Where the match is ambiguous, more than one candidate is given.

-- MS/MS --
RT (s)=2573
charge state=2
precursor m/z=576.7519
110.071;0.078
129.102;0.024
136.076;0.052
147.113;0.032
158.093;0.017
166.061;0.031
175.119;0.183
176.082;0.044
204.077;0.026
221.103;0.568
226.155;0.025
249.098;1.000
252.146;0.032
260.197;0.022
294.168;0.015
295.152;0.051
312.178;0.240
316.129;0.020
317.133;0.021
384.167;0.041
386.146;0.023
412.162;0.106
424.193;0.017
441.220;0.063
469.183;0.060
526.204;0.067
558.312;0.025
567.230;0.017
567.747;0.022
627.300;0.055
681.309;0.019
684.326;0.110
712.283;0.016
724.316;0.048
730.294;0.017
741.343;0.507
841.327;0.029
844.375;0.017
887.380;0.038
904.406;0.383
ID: [Gln->pyro-Glu]-QHYGGWEHR
Estimated confidence: 0.99
Modified residues: cyclisation to pyroglutamate on the N-terminus | Chemical formula: C52H65N17O14 | Precursor error: -0.4 ppm | Share of listed intensity explained: 91% | From protein: Neutral alpha-glucosidase AB (GANAB, Q14697) | Location: 561-569 | Taxon: Homo sapiens | Measured neutral mass: 1151.489 Da | Order not shown by the fragments: Q1-H2
Matched peaks: y1 175.119 | y2 312.178 | y3 441.220 | y4 627.300 | y5 684.326 | y6 741.343 | y7 904.406 | b2 249.098 | b3 412.162 | b4 469.183 | b5 526.204 | b6 712.283 | b7 841.327 | y1-NH3 158.093 | y2-H2O 294.168 | y2-NH3 295.152 | y3-NH3 424.193 | y6-NH3 724.316 | y7-NH3 887.380 | a2 221.103 | a3 384.167 | precursor-H2O++ 567.747 | int(WE) 316.129 | Imm-H 110.071 | Imm-Y 136.076

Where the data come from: This sample is of Homo sapiens origin. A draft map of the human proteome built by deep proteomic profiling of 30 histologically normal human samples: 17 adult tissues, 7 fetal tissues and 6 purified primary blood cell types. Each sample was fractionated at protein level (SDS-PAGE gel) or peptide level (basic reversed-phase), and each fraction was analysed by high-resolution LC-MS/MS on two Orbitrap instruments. The fragmentation method was HCD.